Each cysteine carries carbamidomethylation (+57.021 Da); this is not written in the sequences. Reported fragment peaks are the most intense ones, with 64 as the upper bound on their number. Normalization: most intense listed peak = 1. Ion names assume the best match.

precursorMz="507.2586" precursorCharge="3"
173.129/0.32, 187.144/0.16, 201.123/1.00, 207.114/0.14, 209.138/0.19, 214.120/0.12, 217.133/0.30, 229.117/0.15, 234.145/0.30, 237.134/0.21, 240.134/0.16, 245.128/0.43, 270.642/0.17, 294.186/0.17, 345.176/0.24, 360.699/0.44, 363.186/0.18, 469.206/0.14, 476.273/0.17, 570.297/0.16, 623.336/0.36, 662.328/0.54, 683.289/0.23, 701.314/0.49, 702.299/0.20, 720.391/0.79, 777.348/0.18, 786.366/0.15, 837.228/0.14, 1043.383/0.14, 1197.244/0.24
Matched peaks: y(2) (234.145), y(3) (363.186), y(4) (476.273), y(5) (623.336), y(6) (720.391), y(6) 2+ (360.699), b(6) (701.314), y(3)-H2O (345.176), b(2)-H2O (240.134), b(4)-H2O (469.206), b(6)-H2O (683.289), b(10)-H2O 2+ (570.297), int PF-CO (217.133), int PF (245.128)
Candidate sequences:
  EKNDVDVPFIESK (0.99)
Modifications: none
Elemental formula: C67H106N16O24
Monoisotopic mass: 1518.7566 Da
Intensity explained: 51%
Bonds covered: 6 of 12
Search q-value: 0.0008
Residues whose order the peaks leave open: E1-D6, S12-K13

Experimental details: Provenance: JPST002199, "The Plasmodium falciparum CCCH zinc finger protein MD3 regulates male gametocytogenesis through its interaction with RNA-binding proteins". The digest was prepared with trypsin. The method of fragmentation was HCD.